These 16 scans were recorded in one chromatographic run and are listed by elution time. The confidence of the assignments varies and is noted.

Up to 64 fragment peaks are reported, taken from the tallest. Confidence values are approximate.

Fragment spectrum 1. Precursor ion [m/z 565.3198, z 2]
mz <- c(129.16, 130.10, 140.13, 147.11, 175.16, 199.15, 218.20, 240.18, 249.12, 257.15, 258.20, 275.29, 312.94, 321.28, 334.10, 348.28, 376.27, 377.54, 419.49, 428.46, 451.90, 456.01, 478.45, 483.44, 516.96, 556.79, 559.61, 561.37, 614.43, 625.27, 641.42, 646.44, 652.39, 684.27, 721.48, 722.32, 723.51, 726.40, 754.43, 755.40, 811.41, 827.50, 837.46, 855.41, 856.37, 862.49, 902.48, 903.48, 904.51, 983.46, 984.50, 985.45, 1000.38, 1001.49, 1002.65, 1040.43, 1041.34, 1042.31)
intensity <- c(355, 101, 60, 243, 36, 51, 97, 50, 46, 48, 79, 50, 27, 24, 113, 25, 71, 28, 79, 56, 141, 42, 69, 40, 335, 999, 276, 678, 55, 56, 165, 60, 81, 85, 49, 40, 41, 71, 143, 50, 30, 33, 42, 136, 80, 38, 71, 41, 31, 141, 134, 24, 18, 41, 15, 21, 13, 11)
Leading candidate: KQNIENQKK (fairly high, 85%)
Explained intensity: 38%
Stretches of unproven order: Q2-I4, E5-Q7
Assigned peaks:
mz,ion
129.16,y1-H2O+
147.11,y1+
240.18,b2-NH3+
258.20,y2-NH3+
275.29,y2+
556.79,prec-H2O++
646.44,y5+
827.50,a7+
837.46,b7-H2O+
855.41,b7+
856.37,b7+ 13C
983.46,b8+
1001.49,y8+
1002.65,y8+ 13C

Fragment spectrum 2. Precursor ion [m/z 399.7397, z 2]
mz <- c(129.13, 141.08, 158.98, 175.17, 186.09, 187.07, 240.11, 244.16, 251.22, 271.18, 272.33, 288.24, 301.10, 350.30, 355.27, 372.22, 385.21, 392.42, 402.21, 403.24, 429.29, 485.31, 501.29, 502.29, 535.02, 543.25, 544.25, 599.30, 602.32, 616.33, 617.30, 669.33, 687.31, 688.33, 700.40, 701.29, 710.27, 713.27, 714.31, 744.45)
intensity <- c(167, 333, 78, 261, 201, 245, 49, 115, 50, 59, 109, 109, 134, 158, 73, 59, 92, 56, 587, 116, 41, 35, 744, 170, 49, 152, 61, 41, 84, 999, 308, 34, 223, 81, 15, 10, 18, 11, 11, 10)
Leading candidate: no confident match

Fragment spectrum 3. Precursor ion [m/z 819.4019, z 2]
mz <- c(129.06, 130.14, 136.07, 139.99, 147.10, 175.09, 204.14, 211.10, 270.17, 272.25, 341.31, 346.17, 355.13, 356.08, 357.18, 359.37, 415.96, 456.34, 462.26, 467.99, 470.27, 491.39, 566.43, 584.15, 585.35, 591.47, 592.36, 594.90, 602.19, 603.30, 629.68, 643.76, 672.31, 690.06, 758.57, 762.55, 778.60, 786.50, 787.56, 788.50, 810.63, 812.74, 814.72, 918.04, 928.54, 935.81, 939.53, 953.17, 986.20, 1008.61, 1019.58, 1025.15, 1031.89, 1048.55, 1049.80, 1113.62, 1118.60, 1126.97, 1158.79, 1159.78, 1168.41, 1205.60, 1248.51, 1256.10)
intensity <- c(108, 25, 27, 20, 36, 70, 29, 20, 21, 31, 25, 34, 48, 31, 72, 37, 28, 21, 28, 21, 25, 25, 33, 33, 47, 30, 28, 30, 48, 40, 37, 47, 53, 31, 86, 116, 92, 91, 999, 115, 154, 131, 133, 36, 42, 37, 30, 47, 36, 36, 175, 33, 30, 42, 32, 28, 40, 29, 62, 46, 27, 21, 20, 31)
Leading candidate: not identified

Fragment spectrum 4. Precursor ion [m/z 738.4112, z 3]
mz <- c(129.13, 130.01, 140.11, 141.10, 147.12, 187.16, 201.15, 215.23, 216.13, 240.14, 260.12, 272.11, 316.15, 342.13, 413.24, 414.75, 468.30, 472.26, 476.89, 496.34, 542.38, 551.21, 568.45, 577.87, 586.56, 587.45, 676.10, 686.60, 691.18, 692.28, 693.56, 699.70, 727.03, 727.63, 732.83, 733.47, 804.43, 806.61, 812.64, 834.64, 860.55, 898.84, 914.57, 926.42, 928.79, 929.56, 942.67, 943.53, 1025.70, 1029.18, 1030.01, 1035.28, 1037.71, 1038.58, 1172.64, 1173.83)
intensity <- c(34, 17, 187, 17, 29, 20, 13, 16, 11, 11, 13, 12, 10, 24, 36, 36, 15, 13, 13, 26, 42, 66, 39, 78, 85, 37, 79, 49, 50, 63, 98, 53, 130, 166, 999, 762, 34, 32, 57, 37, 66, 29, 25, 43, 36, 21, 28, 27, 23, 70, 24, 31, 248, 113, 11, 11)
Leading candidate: unassigned

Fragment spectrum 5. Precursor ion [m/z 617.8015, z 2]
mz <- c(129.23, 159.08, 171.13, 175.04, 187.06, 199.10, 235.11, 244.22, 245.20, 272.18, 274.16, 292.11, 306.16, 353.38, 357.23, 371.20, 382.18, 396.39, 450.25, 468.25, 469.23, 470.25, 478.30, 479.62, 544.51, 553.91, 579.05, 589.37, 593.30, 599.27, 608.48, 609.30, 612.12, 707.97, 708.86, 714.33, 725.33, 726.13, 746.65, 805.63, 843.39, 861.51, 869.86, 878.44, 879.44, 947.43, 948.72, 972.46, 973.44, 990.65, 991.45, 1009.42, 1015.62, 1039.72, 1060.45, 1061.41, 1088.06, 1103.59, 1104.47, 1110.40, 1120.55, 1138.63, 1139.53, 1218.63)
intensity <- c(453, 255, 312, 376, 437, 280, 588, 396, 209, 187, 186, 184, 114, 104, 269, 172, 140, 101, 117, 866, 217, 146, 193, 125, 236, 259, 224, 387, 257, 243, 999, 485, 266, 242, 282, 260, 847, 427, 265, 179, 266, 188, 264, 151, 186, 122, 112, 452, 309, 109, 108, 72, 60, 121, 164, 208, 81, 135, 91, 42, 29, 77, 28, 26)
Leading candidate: none found

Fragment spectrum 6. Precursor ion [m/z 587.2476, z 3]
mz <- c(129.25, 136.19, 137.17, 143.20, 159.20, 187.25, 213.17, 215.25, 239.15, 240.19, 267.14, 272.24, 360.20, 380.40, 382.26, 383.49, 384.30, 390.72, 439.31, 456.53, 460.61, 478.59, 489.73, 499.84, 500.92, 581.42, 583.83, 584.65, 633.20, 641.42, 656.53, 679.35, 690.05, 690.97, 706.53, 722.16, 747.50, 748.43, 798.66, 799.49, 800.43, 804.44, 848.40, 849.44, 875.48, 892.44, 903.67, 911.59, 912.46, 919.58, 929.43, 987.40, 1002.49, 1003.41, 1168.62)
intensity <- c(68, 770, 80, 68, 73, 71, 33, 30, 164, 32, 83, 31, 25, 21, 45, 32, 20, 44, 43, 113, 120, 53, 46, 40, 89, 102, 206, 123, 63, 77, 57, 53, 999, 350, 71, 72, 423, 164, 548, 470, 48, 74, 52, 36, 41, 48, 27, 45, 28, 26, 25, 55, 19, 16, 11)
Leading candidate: YCDPDSYHRRDFW (medium, 80%)
Assigned peaks:
mz,ion
136.19,Y immonium
159.20,W immonium
239.15,a2+
267.14,b2+
382.26,b3+
460.61,y10+++
581.42,prec-H2O+++
583.83,y8++
641.42,y9++
690.05,y10++
747.50,y11++
798.66,y12++

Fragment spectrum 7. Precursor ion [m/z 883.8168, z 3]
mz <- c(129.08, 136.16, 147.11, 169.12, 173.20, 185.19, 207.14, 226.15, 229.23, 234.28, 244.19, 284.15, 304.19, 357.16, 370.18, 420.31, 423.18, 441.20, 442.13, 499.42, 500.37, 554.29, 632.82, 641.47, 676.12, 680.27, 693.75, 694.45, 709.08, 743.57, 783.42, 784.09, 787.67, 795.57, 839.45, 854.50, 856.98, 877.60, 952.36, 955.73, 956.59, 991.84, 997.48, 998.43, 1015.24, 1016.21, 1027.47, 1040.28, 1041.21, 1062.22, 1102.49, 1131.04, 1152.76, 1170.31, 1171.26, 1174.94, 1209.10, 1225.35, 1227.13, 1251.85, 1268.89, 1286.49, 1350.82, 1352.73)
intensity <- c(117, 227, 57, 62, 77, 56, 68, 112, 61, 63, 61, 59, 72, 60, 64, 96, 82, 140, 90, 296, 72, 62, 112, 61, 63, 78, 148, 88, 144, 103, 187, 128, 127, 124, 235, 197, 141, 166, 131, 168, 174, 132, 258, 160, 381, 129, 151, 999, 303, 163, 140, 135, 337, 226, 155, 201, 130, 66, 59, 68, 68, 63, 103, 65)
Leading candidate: unidentified

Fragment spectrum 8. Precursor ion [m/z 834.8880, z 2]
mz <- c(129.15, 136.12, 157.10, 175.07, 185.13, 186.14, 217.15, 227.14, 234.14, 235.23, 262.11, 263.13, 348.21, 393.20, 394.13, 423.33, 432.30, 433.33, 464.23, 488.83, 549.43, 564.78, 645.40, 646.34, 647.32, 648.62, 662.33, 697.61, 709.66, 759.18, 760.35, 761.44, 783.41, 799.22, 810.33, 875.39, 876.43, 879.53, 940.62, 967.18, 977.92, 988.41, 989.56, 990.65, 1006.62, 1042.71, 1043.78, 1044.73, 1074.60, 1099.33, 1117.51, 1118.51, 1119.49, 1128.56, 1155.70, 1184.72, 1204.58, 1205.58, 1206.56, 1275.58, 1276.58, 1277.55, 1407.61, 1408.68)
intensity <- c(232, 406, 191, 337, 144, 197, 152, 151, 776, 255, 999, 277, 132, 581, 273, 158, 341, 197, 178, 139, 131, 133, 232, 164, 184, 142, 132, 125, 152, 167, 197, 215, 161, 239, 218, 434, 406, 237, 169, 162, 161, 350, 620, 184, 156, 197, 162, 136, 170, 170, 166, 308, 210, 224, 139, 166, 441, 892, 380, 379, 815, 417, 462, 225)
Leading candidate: not identified

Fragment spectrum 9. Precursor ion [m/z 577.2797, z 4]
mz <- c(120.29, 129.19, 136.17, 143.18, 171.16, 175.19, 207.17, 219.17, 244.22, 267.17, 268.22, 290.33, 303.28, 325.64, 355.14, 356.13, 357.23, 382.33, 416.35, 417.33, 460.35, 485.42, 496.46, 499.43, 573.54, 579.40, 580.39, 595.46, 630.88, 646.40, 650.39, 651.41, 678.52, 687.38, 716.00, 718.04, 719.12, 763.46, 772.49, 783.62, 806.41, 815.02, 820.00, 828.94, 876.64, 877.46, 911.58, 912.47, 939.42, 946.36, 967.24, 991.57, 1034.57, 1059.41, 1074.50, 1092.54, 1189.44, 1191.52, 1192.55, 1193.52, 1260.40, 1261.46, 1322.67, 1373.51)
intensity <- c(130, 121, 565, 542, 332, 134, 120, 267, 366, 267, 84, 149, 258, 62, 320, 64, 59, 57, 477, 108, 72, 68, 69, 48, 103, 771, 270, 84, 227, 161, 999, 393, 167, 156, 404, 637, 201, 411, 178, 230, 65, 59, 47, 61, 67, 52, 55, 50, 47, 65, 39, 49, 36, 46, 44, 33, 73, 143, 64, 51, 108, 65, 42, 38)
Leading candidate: SVGQNYLNVWPGAM(+15.99)DDWLPK (very low, 35%)
Assigned peaks:
mz,ion
129.19,y1-H2O+
136.17,Y immonium
244.22,y2+ or b3+
355.14,b4-NH3+
356.13,b4-NH3+ 13C
496.46,y8++
573.54,y10++
716.00,y12++
876.64,b8+
991.57,y8+

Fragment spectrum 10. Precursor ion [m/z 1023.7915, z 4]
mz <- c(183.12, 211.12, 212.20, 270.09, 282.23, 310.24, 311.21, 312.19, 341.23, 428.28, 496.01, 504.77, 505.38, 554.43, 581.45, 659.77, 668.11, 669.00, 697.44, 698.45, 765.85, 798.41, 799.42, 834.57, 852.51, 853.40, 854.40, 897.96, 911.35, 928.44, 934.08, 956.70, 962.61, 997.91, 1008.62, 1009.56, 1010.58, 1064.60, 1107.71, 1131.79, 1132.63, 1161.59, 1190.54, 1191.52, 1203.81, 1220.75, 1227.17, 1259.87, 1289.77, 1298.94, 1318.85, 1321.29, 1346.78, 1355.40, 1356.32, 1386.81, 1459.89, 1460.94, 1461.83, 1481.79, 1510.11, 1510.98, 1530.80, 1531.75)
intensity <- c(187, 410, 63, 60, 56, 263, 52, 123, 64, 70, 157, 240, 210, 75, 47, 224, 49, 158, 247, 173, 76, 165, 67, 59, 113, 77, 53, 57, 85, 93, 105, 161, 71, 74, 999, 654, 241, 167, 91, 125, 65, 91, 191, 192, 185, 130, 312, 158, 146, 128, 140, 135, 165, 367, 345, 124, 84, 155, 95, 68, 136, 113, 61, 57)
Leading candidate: no confident match

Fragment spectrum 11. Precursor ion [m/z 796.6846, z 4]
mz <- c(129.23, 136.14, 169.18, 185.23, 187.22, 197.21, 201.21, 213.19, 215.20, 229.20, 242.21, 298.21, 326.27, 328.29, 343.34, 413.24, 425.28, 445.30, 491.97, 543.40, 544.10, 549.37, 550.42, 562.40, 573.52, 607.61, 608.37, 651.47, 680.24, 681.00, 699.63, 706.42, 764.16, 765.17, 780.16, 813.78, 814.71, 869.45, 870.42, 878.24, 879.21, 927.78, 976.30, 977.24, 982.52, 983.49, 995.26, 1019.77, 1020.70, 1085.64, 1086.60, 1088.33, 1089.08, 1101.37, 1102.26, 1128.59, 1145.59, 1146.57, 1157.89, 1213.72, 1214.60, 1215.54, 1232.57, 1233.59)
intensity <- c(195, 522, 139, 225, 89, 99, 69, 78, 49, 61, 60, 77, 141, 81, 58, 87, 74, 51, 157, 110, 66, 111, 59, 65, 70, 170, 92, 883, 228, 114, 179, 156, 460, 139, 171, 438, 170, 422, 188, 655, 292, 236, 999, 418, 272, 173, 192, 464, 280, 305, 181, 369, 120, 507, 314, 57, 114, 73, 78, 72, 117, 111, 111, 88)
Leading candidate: no reliable match

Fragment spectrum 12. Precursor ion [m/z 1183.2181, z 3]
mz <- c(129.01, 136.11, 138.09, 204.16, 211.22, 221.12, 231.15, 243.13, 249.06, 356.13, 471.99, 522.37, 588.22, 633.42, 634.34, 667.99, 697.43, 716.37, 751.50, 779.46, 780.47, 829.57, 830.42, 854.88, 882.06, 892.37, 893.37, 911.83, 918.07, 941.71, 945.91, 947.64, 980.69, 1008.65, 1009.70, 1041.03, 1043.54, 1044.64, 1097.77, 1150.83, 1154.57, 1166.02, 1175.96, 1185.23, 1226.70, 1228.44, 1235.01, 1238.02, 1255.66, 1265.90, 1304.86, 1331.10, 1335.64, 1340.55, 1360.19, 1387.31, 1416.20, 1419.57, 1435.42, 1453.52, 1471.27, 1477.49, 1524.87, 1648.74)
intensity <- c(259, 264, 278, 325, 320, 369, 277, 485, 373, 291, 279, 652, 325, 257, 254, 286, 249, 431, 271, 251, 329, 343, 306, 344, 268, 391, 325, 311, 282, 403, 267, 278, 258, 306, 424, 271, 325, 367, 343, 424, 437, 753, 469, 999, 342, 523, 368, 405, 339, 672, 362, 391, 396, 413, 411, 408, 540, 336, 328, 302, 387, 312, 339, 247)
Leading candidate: unknown

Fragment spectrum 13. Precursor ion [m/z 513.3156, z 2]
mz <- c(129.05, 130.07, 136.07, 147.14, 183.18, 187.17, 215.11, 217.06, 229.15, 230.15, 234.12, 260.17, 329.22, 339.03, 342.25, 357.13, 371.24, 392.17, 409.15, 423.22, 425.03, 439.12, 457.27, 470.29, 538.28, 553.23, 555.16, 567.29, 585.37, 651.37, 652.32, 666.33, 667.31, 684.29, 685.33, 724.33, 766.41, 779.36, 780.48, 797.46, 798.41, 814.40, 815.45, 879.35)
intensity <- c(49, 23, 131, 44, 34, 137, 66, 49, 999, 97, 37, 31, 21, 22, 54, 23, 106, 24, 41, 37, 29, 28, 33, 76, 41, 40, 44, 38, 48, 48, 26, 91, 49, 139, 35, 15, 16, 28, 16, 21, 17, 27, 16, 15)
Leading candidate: TILEQVLPI (fairly high, 85%)
Explained intensity: 56%
Stretches of unproven order: T1-I2, L3-E4, P8-I9
Assigned peaks:
mz,ion
187.17,a2+
215.11,b2+
229.15,y2+
342.25,y3+
457.27,b4+
567.29,b5-H2O+
585.37,b5+
666.33,b6-H2O+
684.29,b6+
685.33,b6+ 13C
797.46,b7+

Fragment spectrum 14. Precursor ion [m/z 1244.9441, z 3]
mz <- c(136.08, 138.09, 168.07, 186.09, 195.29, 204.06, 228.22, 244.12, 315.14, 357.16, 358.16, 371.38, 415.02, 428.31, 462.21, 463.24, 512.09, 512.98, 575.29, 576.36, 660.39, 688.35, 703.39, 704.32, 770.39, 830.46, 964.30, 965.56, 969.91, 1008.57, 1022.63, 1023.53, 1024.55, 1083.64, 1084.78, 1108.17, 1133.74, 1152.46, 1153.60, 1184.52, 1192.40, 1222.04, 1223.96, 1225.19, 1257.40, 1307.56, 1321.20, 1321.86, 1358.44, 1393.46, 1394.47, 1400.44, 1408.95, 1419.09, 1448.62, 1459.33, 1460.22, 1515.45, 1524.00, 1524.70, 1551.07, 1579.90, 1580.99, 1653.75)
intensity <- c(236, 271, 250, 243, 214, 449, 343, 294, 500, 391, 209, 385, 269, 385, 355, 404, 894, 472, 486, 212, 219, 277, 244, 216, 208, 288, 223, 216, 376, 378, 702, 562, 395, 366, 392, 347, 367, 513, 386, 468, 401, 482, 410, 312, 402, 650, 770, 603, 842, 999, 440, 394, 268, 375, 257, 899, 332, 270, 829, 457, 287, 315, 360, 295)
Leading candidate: unidentified

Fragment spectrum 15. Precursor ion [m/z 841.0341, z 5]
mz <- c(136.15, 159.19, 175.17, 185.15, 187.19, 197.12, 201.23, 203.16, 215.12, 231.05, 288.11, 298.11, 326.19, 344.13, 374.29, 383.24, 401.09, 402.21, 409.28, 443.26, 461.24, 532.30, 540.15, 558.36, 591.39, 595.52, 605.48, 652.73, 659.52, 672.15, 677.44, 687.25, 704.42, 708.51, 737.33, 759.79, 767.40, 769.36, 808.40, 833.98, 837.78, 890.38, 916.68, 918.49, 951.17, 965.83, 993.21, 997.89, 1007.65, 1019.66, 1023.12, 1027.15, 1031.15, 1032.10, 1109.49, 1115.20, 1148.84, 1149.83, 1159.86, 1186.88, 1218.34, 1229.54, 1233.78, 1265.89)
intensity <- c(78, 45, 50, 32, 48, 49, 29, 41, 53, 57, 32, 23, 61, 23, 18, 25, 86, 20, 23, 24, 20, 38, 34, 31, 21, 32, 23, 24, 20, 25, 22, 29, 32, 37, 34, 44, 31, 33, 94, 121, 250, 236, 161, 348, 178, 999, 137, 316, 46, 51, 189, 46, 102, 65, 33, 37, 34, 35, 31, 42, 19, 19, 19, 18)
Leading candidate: not identified

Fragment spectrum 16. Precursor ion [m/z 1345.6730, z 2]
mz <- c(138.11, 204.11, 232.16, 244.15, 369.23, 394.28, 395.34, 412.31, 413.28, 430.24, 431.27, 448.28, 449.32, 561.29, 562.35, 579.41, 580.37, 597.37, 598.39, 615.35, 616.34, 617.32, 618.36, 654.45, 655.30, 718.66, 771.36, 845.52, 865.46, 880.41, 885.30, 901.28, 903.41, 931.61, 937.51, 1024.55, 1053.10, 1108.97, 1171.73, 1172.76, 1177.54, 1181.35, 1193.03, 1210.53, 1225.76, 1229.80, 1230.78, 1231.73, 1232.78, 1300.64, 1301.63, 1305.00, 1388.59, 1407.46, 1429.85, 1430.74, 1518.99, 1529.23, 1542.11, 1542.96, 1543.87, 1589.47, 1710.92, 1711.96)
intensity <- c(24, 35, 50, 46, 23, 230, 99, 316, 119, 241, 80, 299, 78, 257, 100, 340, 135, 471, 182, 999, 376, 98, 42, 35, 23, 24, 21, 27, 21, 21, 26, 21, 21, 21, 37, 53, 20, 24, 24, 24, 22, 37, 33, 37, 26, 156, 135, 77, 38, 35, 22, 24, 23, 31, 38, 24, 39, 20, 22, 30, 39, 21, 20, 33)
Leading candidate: GWVWNQMFVLEEFSGPEPILVGR (fairly high, 90%)
Explained intensity: 24%
Stretches of unproven order: G1-W2, V3-Q6, M7-V9, P16-E17, P18-V21, G22-R23
Assigned peaks:
mz,ion
232.16,y2+
244.15,b2+
615.35,a5+
654.45,y6+
771.36,b6+
880.41,y8+
885.30,b7-NH3+
937.51,y9+
1024.55,y10+
1171.73,y11+
1300.64,y12+
1301.63,y12+ 13C
1429.85,y13+
1430.74,y13+ 13C
1542.96,y14+

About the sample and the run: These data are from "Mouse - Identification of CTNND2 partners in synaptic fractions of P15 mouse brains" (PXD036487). In terms of species, the sample is from Mus musculus. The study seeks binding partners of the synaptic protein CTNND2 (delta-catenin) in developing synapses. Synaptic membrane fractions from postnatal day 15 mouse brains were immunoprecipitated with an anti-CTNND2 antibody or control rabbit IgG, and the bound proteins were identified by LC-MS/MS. Sample details: strain: Swiss; material: brain synaptic membrane fraction; time: postnatal day 15. Digest: trypsin. The peptide ions were fragmented by HCD; the mass spectrometer was Orbitrap Fusion. Fragments were measured at unit resolution, so match them within 0.5 m/z.